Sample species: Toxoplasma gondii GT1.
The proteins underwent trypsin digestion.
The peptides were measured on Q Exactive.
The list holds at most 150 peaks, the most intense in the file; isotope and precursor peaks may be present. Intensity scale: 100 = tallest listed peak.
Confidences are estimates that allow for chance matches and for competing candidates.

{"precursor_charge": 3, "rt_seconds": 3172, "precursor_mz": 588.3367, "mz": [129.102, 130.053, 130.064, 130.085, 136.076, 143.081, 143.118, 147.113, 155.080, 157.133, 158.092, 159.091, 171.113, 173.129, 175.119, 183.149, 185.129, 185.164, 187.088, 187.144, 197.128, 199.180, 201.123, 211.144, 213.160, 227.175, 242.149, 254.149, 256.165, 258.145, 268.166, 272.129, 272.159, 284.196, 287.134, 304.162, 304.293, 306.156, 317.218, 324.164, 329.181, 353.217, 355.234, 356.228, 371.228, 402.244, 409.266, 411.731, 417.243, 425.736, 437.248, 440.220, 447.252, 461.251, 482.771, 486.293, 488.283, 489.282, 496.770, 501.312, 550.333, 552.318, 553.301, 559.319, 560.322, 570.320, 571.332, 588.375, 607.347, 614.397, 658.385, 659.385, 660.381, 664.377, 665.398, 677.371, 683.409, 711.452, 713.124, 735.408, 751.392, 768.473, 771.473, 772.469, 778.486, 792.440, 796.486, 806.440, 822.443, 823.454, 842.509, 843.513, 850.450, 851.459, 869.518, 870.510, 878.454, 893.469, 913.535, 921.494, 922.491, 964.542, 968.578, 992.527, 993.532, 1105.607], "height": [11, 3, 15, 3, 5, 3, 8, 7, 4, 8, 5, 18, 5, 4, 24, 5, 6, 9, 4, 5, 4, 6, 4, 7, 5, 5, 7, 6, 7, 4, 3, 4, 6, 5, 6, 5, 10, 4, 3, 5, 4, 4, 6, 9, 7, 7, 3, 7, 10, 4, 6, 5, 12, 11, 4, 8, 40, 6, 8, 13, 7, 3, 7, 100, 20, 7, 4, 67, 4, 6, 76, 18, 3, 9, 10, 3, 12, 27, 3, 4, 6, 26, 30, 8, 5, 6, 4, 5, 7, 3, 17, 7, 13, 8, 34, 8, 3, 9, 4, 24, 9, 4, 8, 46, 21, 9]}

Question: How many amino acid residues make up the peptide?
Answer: Length: 17 residues.

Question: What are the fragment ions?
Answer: 175.119 = y1 +R; 304.162 = y2 +E; 417.243 = y3 +I; 488.283 = y4 +A; 559.319 = y5 +A; 658.385 = y6 +V; 771.473 = y7 +L; 842.509 = y8 +A; 913.535 = y9 +A; 324.164 = b3 +VSH; 437.248 = b4 +L; 550.333 = b5 +L; 607.347 = b6 +G; 664.377 = b7 +G; 850.450 = b8 +W; 425.736 = b8^2+; 921.494 = b9 +A; 461.251 = b9^2+; 992.527 = b10 +A; 496.770 = b10^2+; 1105.607 = b11 +L; 553.301 = b11^2+; 158.092 = y1-17; 287.134 = y2-17; 570.320 = y11-17^2+; 306.156 = b3-18; 143.081 = int(AA); 143.118 = int(LG-28); 157.133 = int(AL-28); 171.113 = int(LG); 185.129 = int(AL); 185.164 = int(LV-28); 199.180 = int(LL-28); 213.160 = int(LV); 227.175 = int(LL); 242.149 = int(VAA); 256.165 = int(AAL); 284.196 = int(LLG); 355.234 = int(AALV); 159.091 = imm(W); 489.282 = y4 M+1; 560.322 = y5 M+1; 659.385 = y6 M+1; 772.469 = y7 M+1; 843.513 = y8 M+1; 851.459 = b8 M+1; 922.491 = b9 M+1; 993.532 = b10 M+1

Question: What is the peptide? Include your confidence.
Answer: {"VSHLLGGWAALVAAIER": "confident"}

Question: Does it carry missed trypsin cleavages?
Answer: No, none.

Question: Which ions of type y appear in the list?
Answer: y1, y2, y3, y4, y5, y6, y7, y8 and y9.

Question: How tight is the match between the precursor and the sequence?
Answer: Expected m/z 588.3369; deviation -0.4 ppm.

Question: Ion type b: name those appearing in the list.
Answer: b3, b4, b5, b6, b7, b8, b9, b10 and b11.